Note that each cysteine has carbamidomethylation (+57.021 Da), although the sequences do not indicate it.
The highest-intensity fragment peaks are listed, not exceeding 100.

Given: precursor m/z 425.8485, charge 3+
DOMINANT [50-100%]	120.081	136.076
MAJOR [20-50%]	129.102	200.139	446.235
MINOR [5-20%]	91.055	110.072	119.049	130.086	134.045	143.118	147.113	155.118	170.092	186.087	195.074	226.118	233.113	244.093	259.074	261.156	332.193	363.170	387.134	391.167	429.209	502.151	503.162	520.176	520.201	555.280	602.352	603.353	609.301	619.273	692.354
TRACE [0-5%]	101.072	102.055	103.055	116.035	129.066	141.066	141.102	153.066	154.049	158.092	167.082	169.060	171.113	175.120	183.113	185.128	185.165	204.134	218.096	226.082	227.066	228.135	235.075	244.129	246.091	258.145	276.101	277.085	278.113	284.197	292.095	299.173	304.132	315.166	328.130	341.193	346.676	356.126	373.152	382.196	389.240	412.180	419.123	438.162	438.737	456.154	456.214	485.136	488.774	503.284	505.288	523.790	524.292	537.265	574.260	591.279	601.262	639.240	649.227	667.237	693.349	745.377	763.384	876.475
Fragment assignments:
147.113	y1 +K
261.156	y2 +N
332.193	y3 +A
446.235	y4 +N
609.301	y5 +Y
277.085	b2 +EM[Oxidation]
520.176	b4 +QD
667.237	b5 +F
129.102	y1-H2O
130.086	y1-NH3
244.129	y2-NH3
315.166	y3-NH3
429.209	y4-NH3
259.074	b2-H2O
387.134	b3-H2O
649.227	b5-H2O
102.055	a1
158.092	int. NA-CO
186.087	int. NA
244.093	int. QD
276.101	int. M[Oxidation]Q
278.113	int. YN
101.072	immonium Q
120.081	immonium F
136.076	immonium Y
Proposed sequence: EM[Oxidation]QDFYNANK, probability 99%
Molecular formula: C54H78N14O20S
Bonds covered: 7 of 9
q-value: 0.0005
Protein's organism: Helicobacter pylori
Observed mass: 1274.524 Da
Residues whose order the peaks leave open: E1-M2, Q3-D4
Probable second peptide in the scan: NIAVIAHVDHGK/3 at m/z 425.24, with y2 204.134, b2 228.135, b3 299.173, y3 341.193, y7 763.384, y8 876.475

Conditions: Experimental condition: organism: Helicobacter pylori. Digested with trypsin.